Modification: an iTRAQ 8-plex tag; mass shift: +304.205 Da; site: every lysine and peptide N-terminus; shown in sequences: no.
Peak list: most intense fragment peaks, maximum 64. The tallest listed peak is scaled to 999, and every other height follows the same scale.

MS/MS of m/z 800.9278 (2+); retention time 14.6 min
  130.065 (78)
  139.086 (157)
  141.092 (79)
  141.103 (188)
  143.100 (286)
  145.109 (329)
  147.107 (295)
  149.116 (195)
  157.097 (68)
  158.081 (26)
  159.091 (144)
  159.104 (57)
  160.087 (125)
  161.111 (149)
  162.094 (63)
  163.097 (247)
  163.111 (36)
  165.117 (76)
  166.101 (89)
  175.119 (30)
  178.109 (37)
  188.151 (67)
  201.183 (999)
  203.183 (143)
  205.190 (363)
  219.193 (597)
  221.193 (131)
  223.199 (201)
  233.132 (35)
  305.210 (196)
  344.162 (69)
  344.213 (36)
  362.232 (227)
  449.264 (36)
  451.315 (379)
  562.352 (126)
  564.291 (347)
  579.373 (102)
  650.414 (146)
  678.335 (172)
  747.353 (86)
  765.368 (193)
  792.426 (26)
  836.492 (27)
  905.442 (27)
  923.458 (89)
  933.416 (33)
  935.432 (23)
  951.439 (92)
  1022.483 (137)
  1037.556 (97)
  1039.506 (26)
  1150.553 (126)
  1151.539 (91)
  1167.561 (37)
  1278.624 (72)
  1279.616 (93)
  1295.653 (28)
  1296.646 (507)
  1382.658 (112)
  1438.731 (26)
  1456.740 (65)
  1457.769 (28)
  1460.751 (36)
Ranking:
* GSDNSWAQK (almost certain, 99%)
Mods: only the fixed ones | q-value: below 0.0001 | Observed mass: 1599.841 Da
Assignments:
mz,ion
451.315,y1+
564.291,b3+
362.232,b1+
305.210,whole tag
765.368,b5+
678.335,b4+
650.414,y3+
159.091,imm(W)
1022.483,b7+
1150.553,b8+
562.352,y2-NH3+
579.373,y2+
1037.556,y6+
951.439,b6+
747.353,b5-H2O+
449.264,b2+
836.492,y4+
792.426,p-NH3++

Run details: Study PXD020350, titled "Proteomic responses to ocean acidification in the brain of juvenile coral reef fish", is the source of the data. Sample organism: Acanthochromis polyacanthus. Conditions of this sample: material: whole brain; time: juvenile, 5 weeks old; extract: protein, tryptic peptides, SCX fractionated; mixed channels: control and elevated CO2 (short-term, long-term, inter-generational) for sensitive and tolerant parental phenotypes. Cleavage enzyme: trypsin. Mass spectrometer used: Q Exactive HF.